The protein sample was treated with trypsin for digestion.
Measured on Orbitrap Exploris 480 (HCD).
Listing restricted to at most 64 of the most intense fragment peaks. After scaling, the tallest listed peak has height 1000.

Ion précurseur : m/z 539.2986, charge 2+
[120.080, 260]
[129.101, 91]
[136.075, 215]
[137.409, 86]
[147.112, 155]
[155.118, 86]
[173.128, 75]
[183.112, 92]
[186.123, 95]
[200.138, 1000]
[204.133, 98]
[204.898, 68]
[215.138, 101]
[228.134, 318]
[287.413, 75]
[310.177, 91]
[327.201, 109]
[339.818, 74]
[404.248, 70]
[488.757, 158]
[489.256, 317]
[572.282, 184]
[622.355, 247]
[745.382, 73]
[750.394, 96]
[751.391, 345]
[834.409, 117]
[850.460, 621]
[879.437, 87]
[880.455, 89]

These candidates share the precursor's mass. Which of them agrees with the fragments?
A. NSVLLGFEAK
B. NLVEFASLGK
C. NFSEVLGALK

Choice B, NLVEFASLGK.

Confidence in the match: very high
Assignments:
- Imm-F, 120.08
- y1-H2O, 129.10
- y1, 147.11
- y2-H2O, 186.12
- a2, 200.14
- y2, 204.13
- b2, 228.13
- b3-NH3, 310.18
- b3, 327.20
- y4, 404.25
- y6, 622.36
- y7, 751.39
- y8, 850.46